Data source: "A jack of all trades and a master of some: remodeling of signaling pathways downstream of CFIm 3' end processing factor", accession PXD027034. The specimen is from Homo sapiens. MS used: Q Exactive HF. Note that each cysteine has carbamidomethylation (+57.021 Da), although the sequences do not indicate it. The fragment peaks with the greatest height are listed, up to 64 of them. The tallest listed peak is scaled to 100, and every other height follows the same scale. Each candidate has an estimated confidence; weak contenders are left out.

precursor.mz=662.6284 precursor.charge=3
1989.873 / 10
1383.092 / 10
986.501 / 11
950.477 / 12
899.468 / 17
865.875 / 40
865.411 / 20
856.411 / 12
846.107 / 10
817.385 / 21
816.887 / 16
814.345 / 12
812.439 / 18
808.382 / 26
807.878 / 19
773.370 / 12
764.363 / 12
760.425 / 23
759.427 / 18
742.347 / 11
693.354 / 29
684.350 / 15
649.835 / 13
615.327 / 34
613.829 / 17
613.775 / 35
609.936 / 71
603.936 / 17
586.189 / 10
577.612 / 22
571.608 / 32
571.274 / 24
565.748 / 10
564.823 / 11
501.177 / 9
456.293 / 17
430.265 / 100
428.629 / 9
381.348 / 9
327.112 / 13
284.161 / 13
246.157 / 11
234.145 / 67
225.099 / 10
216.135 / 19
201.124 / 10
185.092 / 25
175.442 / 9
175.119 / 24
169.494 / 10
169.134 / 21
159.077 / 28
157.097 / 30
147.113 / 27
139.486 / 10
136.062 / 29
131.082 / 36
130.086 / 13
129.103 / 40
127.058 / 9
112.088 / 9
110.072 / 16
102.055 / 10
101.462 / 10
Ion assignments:
m/z 147.113: y1
m/z 234.145: y2
m/z 430.265: y4
m/z 760.425: y8
m/z 615.327: y12^2
m/z 742.347: y14^2
m/z 865.875: y16^2
m/z 609.936: y17^3
m/z 159.077: b2
m/z 129.103: y1-H2O
m/z 130.086: y1-NH3
m/z 216.135: y2-H2O
m/z 649.835: y13-H3PO4^2
m/z 693.354: y14-H3PO4^2
m/z 773.370: y15-H3PO4^2
m/z 816.887: y16-H3PO4^2
m/z 865.411: y17-H3PO4^2
m/z 131.082: a2
m/z 284.161: internal PVS
m/z 112.088: imm R-NH3
m/z 817.385: y16-H3PO4^2 iso1
Best candidate: ASPSCSS[+79.9663]PTRDSSGVPVSK
Assignment confidence: 95%
Modified residues: phosphorylation on S7
Formula: C76H129N24O34PS
Theoretical neutral mass: 1984.8561 Da
Mass error: +3.6 ppm
Intensity explained: 49%
Bond coverage: 8 of 18
Source protein: NOP protein chaperone 1 (NOPCHAP1, Q8N5I9)